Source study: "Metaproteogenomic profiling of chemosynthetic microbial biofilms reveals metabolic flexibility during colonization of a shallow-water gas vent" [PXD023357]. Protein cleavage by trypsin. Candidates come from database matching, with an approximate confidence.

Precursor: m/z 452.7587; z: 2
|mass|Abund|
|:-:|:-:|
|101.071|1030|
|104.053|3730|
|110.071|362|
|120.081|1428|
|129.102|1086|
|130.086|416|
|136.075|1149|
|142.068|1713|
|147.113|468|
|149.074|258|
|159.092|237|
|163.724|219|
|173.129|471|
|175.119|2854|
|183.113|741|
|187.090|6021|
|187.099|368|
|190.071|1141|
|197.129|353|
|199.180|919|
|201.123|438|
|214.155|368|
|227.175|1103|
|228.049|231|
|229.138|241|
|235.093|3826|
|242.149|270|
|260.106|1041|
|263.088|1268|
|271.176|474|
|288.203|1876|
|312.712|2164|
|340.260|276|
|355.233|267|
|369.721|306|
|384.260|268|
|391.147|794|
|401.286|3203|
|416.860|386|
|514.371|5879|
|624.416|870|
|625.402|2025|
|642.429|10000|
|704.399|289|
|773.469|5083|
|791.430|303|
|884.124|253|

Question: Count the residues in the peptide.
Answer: Residues: 7.

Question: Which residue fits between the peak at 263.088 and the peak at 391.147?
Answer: With a residue mass of 128.059, glutamine (Q) matches the gap of 128.059.

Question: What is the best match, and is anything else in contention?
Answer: MMQILIR, 99%

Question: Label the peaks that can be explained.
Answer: immonium Q at 101.071 | immonium M at 104.053 | y1 at 175.119 | internal IL-28 at 199.180 | internal QI-28 at 214.155 | internal IL at 227.175 | a2 at 235.093 | internal QI at 242.149 | internal MQ at 260.106 | b2 at 263.088 | y2-17 at 271.176 | y2 at 288.203 | internal ILI at 340.260 | internal QIL at 355.233 | y3-17 at 384.260 | b3 at 391.147 | y3 at 401.286 | y4 at 514.371 | y5-17 at 625.402 | y5 at 642.429 | y6 at 773.469

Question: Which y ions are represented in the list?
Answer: y1, y2, y3, y4, y5 and y6.

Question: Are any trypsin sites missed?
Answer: None.